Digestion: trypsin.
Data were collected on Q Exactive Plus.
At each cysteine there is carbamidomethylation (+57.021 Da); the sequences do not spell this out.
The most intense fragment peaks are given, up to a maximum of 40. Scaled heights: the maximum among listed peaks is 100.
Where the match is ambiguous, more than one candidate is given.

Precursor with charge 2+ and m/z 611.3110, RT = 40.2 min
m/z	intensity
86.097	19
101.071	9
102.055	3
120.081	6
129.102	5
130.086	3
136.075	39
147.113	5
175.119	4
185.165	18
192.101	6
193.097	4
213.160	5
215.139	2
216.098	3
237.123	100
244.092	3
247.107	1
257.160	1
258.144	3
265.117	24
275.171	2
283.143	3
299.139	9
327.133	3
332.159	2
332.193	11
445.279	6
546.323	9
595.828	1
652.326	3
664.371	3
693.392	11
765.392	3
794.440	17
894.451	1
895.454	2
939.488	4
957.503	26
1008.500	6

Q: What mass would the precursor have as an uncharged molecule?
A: First m/z − 1.00728, then × 2: 1220.607 Da.

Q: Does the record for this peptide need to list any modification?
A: No, there is none to report.

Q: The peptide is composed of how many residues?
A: Length: 10 residues.

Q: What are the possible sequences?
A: TYYTFTLGQK
Conf.: almost certain

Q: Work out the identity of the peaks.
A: 237.123 a(2); 136.075 Y immonium; 957.503 y(8); 265.117 b(2); 86.097 L/I immonium; 794.440 y(7); 693.392 y(6); 332.193 y(3); 299.139 internal YY-CO; 101.071 Q immonium; 546.323 y(5); 445.279 y(4); 120.081 F immonium; 129.102 y(1)-H2O; 147.113 y(1); 939.488 y(8)-H2O; 130.086 y(1)-NH3; 327.133 internal YY; 258.144 y(2)-NH3; 275.171 y(2); 215.139 internal TL; 247.107 b(2)-H2O; 257.160 y(2)-H2O

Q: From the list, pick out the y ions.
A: y1, y2, y3, y4, y5, y6, y7 and y8.

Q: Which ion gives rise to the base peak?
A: The ion a(2) gives the peak at m/z 237.123; it corresponds to the first 2 residues (TY), charge 1+, minus CO.